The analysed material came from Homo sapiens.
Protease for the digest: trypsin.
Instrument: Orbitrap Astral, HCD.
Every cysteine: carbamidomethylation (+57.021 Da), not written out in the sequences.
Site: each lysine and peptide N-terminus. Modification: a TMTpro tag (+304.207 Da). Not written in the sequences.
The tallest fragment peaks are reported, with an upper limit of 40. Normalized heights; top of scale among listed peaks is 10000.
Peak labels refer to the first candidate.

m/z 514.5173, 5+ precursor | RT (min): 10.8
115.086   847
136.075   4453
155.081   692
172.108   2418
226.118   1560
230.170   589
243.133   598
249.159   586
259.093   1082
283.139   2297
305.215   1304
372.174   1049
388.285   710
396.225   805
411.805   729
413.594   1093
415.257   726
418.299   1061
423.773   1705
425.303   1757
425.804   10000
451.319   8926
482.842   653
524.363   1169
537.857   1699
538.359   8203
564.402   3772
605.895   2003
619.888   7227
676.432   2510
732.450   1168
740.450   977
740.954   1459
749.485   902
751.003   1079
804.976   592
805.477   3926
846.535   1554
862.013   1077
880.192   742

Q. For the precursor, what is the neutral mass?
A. It is 2567.550 Da, since (m/z − 1.00728) × 5 gives that value.

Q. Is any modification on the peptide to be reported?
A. Modifications to report: none.

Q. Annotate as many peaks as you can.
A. y1 +K at 451.319, y2 +L at 564.402, y4 +GQ at 749.485, y5 +P at 846.535, y5(2+) at 423.773, b1 +L at 418.299, b2(2+) +K at 425.804, b4(2+) +PQ at 538.359, b5(2+) +Y at 619.888, b6(2+) +L at 676.432, b7(2+) +E at 740.954, b8(2+) +E at 805.477, b9(2+) +L at 862.013, y4-NH3 at 732.450, y5-NH3(2+) at 415.257, internal PG at 155.081, internal PQ at 226.118, internal LE at 243.133, internal EE at 259.093, internal PGQ at 283.139, internal LEE at 372.174, internal LPGQ at 396.225, imm Y at 136.075, cleaved tag at 305.215

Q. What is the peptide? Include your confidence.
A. LKPQYLEELPGQLK [very strong, 99%]

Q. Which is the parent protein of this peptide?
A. Glutathione S-transferase Mu 3 (GSTM3, P21266), residues 127 to 140.